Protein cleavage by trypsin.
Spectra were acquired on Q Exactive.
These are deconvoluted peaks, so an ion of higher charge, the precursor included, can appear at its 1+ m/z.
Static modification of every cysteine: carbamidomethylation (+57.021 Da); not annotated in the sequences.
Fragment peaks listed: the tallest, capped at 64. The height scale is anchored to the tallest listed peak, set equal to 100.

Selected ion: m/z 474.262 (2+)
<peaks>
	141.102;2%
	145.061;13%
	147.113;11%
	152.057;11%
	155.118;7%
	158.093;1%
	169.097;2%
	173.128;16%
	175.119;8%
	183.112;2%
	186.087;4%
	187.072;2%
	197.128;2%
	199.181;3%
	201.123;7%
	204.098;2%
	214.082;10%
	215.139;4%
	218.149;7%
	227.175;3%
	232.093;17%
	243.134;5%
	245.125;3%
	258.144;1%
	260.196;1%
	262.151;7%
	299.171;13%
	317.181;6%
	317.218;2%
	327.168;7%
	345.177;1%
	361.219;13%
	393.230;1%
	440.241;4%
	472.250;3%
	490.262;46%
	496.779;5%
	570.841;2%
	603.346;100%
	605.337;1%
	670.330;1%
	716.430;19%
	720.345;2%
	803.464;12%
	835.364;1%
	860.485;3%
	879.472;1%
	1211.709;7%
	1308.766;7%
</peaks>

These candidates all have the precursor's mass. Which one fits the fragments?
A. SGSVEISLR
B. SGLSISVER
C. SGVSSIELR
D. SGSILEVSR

D.

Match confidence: 99%
Fragment matches: 603.346 is y(5); 490.262 is y(4); 716.430 is y(6); 232.093 is b(3); 173.128 is internal-SI-CO; 361.219 is y(3); 145.061 is b(2); 803.464 is y(7); 214.082 is b(3)-H2O; 175.119 is y(1); 262.151 is y(2); 201.123 is internal-SI; 327.168 is b(4)-H2O; 317.181 is a(4); 243.134 is internal-LE; 215.139 is internal-LE-CO; 245.125 is y(2)-NH3; 472.250 is y(4)-H2O; 860.485 is y(8); 227.175 is internal-IL; 199.181 is internal-IL-CO; 204.098 is a(3); 183.112 is internal-SI-H2O; 345.177 is b(4); 158.093 is y(1)-NH3; 393.230 is y(7)-H2O^2+; 258.144 is internal-GSI